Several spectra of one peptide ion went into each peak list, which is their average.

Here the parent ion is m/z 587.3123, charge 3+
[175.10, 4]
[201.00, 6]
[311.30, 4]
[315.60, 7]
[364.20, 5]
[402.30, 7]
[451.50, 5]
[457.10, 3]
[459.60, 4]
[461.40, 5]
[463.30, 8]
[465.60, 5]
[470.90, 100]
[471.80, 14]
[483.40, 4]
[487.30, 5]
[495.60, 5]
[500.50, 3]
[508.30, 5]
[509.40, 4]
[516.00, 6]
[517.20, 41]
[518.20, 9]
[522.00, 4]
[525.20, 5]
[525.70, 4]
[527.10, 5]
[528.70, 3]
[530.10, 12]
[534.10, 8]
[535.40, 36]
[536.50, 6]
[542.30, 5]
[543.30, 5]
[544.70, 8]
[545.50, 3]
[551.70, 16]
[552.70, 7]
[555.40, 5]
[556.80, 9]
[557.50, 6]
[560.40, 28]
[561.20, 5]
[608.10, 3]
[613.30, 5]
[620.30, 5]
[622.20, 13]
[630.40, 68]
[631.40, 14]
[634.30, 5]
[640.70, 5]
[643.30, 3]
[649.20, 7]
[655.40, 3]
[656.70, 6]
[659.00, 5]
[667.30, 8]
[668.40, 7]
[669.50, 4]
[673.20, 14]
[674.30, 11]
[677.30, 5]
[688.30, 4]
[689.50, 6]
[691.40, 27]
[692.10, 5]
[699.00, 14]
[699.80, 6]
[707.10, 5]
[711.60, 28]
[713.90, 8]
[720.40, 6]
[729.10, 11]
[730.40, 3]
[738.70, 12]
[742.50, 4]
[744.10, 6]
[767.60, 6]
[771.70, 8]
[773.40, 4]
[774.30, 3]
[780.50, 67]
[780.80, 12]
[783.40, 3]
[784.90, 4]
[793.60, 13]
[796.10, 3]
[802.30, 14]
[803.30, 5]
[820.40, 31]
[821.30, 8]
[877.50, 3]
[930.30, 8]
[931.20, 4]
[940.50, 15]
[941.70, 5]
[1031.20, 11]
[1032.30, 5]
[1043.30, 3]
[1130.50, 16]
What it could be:
#1 SIYVDLEPNVIDQVR, probability 0.99
Modifications: none | Formula: C78H126N20O26 | Cleavages seen: 9 of 14 | Order not shown by the fragments: S1-I2, D5-L6, P8-V10, Q13-V14
Identified fragments: y(1) 175.10, y(3) 402.30, y(4) 517.20, y(5) 630.40, y(8) 940.50, y(8)^2+ 470.90, y(9)^2+ 535.40, y(12)^2+ 699.00, y(13)^2+ 780.50, b(2) 201.00, b(3) 364.20, b(4) 463.30, b(6) 691.40, b(7) 820.40, b(10) 1130.50, b(11)^2+ 622.20, b(14)^2+ 793.60, b(6)-H2O 673.20, b(7)-H2O 802.30, b(10)-H2O^2+ 556.80, y(4) 13C 518.20, y(5) 13C 631.40, b(7)-H2O 13C 803.30, b(7) 13C 821.30

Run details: Organism(s): Schizosaccharomyces pombe. Ion dissociation was performed by CID. The fragment scans are low resolution (about ±0.5 m/z).